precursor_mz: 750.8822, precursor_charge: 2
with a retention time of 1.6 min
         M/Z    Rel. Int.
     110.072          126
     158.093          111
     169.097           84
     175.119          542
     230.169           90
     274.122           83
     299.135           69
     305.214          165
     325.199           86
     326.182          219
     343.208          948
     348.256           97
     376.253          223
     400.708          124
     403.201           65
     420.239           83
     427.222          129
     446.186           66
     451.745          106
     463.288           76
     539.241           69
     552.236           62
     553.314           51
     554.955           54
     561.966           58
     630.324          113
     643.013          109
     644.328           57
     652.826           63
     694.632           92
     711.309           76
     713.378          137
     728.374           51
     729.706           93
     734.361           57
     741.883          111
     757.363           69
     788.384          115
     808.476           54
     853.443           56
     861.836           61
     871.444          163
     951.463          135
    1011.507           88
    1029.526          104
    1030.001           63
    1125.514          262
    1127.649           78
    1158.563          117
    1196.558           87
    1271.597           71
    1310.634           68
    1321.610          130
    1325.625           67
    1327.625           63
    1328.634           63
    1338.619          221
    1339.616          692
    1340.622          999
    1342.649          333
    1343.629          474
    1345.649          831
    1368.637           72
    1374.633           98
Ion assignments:
| m/z | ion |
|---|---|
| 175.119 | y1 |
| 343.208 | y3 |
| 630.324 | y6 |
| 788.384 | y8 |
| 951.463 | y9 |
| 1125.514 | y11 |
| 376.253 | b1 |
| 463.288 | b2 |
| 713.378 | b4 |
| 871.444 | b6 |
| 1029.526 | b8 |
| 1158.563 | b9 |
| 158.093 | y1-NH3 |
| 325.199 | y3-H2O |
| 326.182 | y3-NH3 |
| 853.443 | b6-H2O |
| 1011.507 | b8-H2O |
| 348.256 | a1 |
| 741.883 | parent-H2O(2+) |
| 305.214 | whole tag |
Peptide matches:
- [+304.2071]-ASSYSASAEPAR (99%)
Modified residues: a TMTpro tag on the N-terminus
Molecular formula: C57[13C]7H102N16[15N]2O23
Monoisotopic mass: 1499.7541 Da
Precursor mass error: -2.8 ppm
Share of listed intensity explained: 37%
Cleavages seen: 8 of 11
Protein match: Enoyl-[acyl-carrier-protein] reductase, mitochondrial (MECR, Q9BV79)
Organism: Homo sapiens
Observed mass: 1499.750 Da
Specificity: one end was not made by the enzyme
Residues the ladder does not order: S5-A6, S7-A8, P10-A11

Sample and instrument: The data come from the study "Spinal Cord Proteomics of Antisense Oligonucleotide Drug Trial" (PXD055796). Organism: Homo sapiens. Sample details: run type: fraction series; material: spinal cord tissue; extract: high-pH reversed-phase peptide fraction; fraction: 49. The proteins underwent trypsin digestion. Fragmentation by HCD; spectra measured on Orbitrap Astral.